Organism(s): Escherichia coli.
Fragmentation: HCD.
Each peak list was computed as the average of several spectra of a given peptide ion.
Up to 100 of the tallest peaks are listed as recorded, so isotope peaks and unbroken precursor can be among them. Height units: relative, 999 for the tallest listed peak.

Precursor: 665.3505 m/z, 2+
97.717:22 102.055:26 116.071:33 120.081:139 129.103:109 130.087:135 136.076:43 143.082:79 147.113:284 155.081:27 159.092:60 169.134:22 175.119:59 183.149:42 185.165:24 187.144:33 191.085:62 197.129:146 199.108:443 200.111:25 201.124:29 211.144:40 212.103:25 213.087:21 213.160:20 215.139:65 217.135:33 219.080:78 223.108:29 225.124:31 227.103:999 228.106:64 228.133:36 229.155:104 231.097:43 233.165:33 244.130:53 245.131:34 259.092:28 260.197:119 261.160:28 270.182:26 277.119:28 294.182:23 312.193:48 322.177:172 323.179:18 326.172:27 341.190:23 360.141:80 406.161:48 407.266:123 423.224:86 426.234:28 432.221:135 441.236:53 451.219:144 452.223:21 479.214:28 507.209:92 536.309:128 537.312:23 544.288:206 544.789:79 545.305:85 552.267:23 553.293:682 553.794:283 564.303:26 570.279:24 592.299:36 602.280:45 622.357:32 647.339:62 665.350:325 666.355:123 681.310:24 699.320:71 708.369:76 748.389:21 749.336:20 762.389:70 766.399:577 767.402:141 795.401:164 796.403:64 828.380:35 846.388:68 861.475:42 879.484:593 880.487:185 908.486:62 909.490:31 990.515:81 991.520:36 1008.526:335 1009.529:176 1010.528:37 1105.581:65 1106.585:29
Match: E[-18.0106]LPELTEEFIK (0.99)
PTMs: cyclisation to pyroglutamate on E1 | Calculated mass: 1328.6864 Da | Matched intensity: 79% | Order taken from the database: E1-L2, T6-E7
Interpreted peaks: Imm-E 102.055; Imm-F 120.081; y1-H2O 129.103; y1-NH3 130.087; y1 147.113; internal LP-CO 183.149; internal LT-CO 187.144; a2 197.129; internal PE-CO 199.108; internal PE-CO 13C 200.111; internal LP 211.144; internal TE-H2O 213.087; internal LT 215.139; b2 225.124; internal PE 227.103; internal PE 13C 228.106; internal TE 231.097; internal FI-CO 233.165; internal EE 259.092; y2 260.197; internal FI 261.160; internal EF 277.119; a3 294.182; b3 322.177; b3 13C 323.179; internal TEE 360.141; internal EEF 406.161; y3 407.266; a4 423.224; internal PELT 441.236; b4 451.219; b4 13C 452.223; internal TEEF 507.209; y4 536.309; y4 13C 537.312; y9-H2O++ 544.288; y9-H2O++ 13C 544.789; y9++ 553.293; y9++ 13C 553.794; b5 564.303; internal PELTE 570.279; b6-H2O 647.339; prec++ 665.350; internal PELTEE 699.320; y6-H2O 748.389; y6 766.399; y6 13C 767.402; y7-H2O 861.475; y7 879.484; y7 13C 880.487; y8-H2O 990.515; y8-H2O 13C 991.520; y8 1008.526; y8 13C 1009.529; y8 13C2 1010.528; y9 1105.581; y9 13C 1106.585